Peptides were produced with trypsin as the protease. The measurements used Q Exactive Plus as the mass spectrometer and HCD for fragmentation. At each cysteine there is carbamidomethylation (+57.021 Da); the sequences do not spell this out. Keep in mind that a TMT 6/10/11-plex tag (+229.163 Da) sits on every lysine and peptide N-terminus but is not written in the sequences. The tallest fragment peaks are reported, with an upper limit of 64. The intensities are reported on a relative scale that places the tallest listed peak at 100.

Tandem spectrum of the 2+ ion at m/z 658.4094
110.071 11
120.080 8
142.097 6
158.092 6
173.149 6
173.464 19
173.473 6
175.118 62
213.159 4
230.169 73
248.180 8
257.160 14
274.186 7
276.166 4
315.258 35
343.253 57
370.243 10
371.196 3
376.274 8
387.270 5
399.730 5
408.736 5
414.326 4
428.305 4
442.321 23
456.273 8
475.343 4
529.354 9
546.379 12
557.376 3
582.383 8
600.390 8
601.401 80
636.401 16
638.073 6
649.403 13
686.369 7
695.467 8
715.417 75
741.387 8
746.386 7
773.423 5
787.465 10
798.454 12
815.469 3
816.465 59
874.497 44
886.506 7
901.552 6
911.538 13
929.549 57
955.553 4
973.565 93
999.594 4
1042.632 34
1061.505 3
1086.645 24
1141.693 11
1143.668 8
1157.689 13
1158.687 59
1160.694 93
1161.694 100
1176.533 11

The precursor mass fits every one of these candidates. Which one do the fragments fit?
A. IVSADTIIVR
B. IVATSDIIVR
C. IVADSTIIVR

Best fit: A

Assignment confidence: 0.99
Annotated peaks: 973.565 (y9); 601.401 (y5); 715.417 (b5); 230.169 (whole tag); 175.118 (y1); 816.465 (b6); 343.253 (b1); 929.549 (b7); 874.497 (y8); 315.258 (a1); 1042.632 (b8); 442.321 (b2); 257.160 (y2-NH3); 911.538 (b7-H2O); 649.403 (precursor-H2O^2+); 798.454 (b6-H2O); 1141.693 (b9); 787.465 (y7); 370.243 (y3-NH3); 529.354 (b3); 600.390 (b4); 582.383 (b4-H2O); 274.186 (y2); 901.552 (a7); 158.092 (y1-NH3); 387.270 (y3); 213.159 (IV internal); 414.326 (a2); 955.553 (y9-H2O)
Probable second peptide in the scan: SLSNDWEDHLAVK/3 at m/z 658.02, with 376.274 (y1); 475.343 (y2); 546.379 (y3); 746.386 (b5); 1061.505 (b7); 1176.533 (b8)